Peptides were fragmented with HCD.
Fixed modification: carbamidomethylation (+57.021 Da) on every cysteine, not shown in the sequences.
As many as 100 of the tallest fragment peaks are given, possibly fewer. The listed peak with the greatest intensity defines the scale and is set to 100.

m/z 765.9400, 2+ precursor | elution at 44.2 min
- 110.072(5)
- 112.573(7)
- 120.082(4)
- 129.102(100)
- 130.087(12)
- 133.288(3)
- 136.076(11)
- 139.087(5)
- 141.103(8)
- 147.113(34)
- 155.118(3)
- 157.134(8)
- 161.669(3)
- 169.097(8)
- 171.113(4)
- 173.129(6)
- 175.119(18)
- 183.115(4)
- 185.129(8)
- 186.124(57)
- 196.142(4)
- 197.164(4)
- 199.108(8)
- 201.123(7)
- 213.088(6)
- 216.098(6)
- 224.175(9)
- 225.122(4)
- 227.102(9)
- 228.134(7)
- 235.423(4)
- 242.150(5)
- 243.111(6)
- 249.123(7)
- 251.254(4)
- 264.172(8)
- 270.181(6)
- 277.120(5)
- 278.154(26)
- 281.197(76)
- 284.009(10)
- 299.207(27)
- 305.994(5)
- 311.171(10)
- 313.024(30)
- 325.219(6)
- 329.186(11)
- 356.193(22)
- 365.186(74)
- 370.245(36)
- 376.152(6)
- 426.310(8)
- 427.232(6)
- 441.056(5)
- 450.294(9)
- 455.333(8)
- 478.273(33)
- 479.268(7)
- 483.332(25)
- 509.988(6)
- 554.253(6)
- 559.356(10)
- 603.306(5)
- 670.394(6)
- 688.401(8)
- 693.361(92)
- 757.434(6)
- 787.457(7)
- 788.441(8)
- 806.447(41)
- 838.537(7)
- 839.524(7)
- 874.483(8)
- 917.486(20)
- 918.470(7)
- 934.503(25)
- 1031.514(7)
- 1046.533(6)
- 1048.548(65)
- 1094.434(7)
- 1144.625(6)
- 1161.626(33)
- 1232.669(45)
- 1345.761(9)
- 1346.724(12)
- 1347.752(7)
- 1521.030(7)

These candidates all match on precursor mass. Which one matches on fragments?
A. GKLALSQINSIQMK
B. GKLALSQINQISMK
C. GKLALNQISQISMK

C, which is GKLALNQISQISMK.

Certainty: almost certain, 99%
Matched peaks: 129.102 is y1-H2O, 130.087 is y1-NH3, 147.113 is y1, 157.134 is internal LA-CO, 169.097 is b2-NH3, 173.129 is internal IS-CO, 183.115 is internal IS-H2O, 185.129 is internal LA, 186.124 is b2, 201.123 is internal IS, 216.098 is internal SQ, 228.134 is internal LN, 242.150 is internal QI, 243.111 is internal NQ, 278.154 is y2, 281.197 is b3-H2O, 299.207 is b3, 356.193 is internal LNQ, 365.186 is y3, 370.245 is b4, 426.310 is internal KLAL, 427.232 is internal ALNQ, 455.333 is a5, 478.273 is y4, 483.332 is b5, 693.361 is y6, 788.441 is y7-H2O, 806.447 is y7, 934.503 is y8, 1031.514 is y9-NH3, 1048.548 is y9, 1161.626 is y10, 1232.669 is y11, 1345.761 is y12